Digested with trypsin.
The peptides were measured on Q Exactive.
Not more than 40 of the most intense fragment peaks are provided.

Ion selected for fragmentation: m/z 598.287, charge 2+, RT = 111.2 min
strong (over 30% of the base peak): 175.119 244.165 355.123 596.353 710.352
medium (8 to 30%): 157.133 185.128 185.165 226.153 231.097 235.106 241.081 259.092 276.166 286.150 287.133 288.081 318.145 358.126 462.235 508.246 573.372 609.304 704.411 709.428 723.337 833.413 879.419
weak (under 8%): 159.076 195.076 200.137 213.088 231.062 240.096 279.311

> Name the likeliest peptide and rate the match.
EENITFSMPK
Certainty: 0.99
Next best: nothing close

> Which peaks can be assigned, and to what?
y2 = 244.165 | y4 = 462.235 | y5 = 609.304 | y6 = 710.352 | b2 = 259.092 | y2-H2O = 226.153 | b2-H2O = 241.081 | b3-H2O = 355.123 | a2 = 231.097 | internal-FS = 235.106

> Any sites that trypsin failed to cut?
Zero missed sites.

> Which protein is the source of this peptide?
4-hydroxy-3-methylbut-2-enyl diphosphate reductase (ispH, Q9HVM7), residues 298 to 307.

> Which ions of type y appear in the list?
y2, y4, y5 and y6.

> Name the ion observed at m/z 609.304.
The signal at m/z 609.304 corresponds to y5, namely the last 5 residues (FSMPK), charge 1+.